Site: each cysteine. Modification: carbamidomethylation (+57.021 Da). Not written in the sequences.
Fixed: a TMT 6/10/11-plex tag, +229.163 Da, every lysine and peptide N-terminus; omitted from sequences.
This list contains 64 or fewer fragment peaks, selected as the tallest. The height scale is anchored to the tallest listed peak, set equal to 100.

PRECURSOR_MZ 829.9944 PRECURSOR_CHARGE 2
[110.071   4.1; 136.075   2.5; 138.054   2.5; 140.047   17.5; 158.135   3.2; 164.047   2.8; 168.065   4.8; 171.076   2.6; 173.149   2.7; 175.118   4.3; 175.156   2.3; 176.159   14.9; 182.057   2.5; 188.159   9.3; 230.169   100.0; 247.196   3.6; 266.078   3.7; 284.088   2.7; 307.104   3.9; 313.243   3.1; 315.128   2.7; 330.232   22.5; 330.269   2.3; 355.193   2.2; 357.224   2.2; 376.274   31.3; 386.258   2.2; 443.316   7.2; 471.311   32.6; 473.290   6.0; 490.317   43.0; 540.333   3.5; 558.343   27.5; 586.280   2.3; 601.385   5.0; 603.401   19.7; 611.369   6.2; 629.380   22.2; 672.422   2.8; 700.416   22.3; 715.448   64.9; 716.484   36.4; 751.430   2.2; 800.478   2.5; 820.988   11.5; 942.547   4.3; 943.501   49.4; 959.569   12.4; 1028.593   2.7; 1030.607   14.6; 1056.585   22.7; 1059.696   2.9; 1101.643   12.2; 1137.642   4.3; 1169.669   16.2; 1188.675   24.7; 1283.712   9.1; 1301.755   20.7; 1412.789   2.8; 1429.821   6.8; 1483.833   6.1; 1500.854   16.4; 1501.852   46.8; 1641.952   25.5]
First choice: QLSAAQDLINK
Certainty: secure, 99%
Modified residues: only the fixed ones
Matched intensity: 67%
Bond coverage: 9 of 10
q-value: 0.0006
Source protein: J domain-containing protein (NEMVEDRAFT_v1g174406, A7SUB0)
Position in protein: 226-236
Organism: Nematostella vectensis
Measured neutral mass: 1657.974 Da
Fragment matches:
  230.17 tag ion
  943.50 b7
  490.32 y2
  716.48 y4
  471.31 b2
  376.27 y1
  558.34 b3
  1188.68 y9
  1056.59 b8
  330.23 a1
  700.42 b5
  629.38 b4
  1301.76 y10
  603.40 y3
  1169.67 b9
  1030.61 y7
  959.57 y6
  1101.64 y8
  820.99 precursor-H2O++
  1283.71 b10
  443.32 a2
  611.37 b4-H2O
  473.29 y2-NH3
  601.39 a4
  942.55 y6-NH3
  540.33 b3-H2O
  672.42 a5
  315.13 internal AQD
  1028.59 a8

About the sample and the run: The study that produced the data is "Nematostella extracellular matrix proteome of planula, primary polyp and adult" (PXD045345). The biological material was derived from Nematostella vectensis. Sample details: material: decellularized mesoglea (extracellular matrix). Digested with trypsin. Spectra were acquired on Q Exactive.